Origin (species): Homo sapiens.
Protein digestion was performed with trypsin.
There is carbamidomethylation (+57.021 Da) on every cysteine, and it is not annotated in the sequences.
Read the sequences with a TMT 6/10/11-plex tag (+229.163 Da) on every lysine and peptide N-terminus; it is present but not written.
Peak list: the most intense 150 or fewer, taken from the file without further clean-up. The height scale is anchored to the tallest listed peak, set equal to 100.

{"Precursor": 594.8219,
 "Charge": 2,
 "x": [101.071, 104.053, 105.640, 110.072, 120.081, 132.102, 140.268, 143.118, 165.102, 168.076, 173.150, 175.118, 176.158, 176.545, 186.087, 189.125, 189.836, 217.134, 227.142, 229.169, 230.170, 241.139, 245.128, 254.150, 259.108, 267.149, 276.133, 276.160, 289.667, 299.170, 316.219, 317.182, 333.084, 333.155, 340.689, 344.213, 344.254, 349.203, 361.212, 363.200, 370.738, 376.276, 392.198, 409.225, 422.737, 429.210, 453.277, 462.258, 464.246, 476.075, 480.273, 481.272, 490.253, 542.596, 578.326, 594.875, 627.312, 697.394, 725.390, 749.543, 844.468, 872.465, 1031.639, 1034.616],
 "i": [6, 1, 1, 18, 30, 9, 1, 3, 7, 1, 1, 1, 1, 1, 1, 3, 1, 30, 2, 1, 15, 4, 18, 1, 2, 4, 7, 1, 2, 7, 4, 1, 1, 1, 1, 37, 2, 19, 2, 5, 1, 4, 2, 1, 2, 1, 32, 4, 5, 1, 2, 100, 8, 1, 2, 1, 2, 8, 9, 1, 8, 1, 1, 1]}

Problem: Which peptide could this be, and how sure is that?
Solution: NHPFFQGL, 99%

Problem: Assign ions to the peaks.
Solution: 132.102 (y1), 189.125 (y2), 317.182 (y3), 464.246 (y4), 344.213 (b1), 481.272 (b2), 578.326 (b3), 725.390 (b4), 363.200 (b4++), 872.465 (b5), 299.170 (y3-H2O), 316.219 (a1), 453.277 (a2), 697.394 (a4), 844.468 (a5), 186.087 (internal-QG), 217.134 (internal-PF-CO), 245.128 (internal-PF), 276.133 (internal-FQ), 333.155 (internal-FQG), 392.198 (internal-PFF), 101.071 (imm(Q)), 110.072 (imm(H)), 120.081 (imm(F)), 230.170 (whole tag)

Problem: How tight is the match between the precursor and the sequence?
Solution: The error is +0.2 ppm, given a calculated m/z of 594.8218.

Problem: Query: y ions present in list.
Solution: y1, y2, y3 and y4.

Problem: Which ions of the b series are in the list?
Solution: b1, b2, b3, b4 and b5.

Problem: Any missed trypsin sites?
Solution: No missed cleavages.